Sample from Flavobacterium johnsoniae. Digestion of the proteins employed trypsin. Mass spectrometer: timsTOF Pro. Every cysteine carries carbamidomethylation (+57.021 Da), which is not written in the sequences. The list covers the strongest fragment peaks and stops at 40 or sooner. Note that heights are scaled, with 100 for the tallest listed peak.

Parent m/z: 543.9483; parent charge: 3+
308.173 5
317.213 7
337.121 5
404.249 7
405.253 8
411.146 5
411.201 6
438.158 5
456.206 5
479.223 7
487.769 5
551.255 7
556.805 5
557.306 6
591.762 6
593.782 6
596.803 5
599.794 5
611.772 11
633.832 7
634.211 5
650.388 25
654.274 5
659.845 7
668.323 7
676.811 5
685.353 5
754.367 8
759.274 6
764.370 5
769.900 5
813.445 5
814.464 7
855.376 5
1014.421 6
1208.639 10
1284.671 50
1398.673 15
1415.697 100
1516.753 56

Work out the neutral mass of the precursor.
1628.823 Da = 3 × (m/z − 1.00728).

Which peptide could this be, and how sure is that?
LTMGDGNKYFVSVAK
Confidence: 99%

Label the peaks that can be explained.
y13	1415.70
y14	1516.75
y12	1284.67
y6	650.39
y13-NH3	1398.67
y3	317.21
y4	404.25
y12-H2O^2+	633.83
y10^2+ M+1	557.31
y7	813.45
y10^2+	556.81

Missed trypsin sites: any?
1 (after K8).

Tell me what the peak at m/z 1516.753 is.
That's y14 at m/z 1516.753, in other words the last 14 residues (TMGDGNKYFVSVAK), charge 1+.

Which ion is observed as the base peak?
The m/z 1415.697 peak is y13, meaning the last 13 residues (MGDGNKYFVSVAK), charge 1+.